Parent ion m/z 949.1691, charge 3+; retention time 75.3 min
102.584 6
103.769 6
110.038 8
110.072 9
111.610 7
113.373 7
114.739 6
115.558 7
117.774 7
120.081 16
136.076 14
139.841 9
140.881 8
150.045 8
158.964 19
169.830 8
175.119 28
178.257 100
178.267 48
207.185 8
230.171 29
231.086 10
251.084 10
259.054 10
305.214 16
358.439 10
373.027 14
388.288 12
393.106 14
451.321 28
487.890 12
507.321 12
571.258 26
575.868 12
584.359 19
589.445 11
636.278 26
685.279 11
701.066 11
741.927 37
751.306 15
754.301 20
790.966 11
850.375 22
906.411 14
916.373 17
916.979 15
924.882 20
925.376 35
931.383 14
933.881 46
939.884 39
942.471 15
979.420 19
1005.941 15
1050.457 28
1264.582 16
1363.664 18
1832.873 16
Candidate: (+304.21)-K(+304.21)EFPGLSDVTIAEVDC(+57.02)TAER (near certain, 99%)
Monoisotopic mass: 2844.4825 Da | Precursor error: +1.1 ppm | Explained intensity: 27% | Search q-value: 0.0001 | Taxon: Mus musculus | Observed mass: 2844.485 Da | Order not fixed by the main ion series: K1-F3, P4-G5, L6-D8, T10-I11, C16-E19
Matched peaks: [(120.081, "imm F"), (175.119, "y1"), (305.214, "intact tag"), (507.321, "b3^2"), (584.359, "b5^2"), (636.278, "y5"), (741.927, "b8^2"), (751.306, "y6"), (850.375, "y7"), (979.420, "y8"), (1050.457, "y9"), (1264.582, "y11"), (1363.664, "y12"), (1832.873, "y17")]

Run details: Taxonomy: Mus musculus. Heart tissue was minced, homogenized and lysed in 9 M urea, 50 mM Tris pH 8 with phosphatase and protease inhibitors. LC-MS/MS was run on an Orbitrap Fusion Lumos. Experimental condition: material: heart. Protein cleavage by trypsin. Data were collected with HCD fragmentation on Orbitrap Fusion Lumos.